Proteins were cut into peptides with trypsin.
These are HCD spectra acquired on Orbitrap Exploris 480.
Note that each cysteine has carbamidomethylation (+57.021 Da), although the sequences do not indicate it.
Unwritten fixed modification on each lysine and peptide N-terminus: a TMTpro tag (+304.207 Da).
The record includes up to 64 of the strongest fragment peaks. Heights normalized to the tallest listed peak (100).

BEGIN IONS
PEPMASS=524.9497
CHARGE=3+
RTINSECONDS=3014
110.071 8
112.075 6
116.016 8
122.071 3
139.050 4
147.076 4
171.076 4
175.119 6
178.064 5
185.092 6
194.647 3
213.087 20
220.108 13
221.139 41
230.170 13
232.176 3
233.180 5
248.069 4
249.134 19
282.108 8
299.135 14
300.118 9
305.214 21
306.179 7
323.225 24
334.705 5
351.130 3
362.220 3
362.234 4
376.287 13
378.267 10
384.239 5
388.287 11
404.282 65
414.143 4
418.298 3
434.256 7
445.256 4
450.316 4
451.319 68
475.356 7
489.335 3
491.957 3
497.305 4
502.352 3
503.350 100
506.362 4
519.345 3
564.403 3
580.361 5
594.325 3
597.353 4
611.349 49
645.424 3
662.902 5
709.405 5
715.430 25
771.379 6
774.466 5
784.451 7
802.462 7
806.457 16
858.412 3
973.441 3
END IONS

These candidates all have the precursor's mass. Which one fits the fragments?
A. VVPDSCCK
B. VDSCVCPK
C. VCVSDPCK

Candidate A. A count of matched b and y ions gives 10 for A, 2 for B and 4 for C.

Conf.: confident
Labelled peaks: 503.350: b2 | 451.319: y1 | 404.282: b1 | 611.349: y2 | 715.430: b4 | 305.214: cleaved tag | 213.087: int(PD) | 376.287: a1 | 300.118: int(PDS) | 282.108: int(PDS-H2O) | 802.462: b5 | 306.179: y2++ | 475.356: a2 | 784.451: b5-H2O | 771.379: y3 | 185.092: int(PD-CO) | 774.466: a5 | 248.069: int(SC) | 858.412: y4 | 594.325: y2-NH3 | 973.441: y5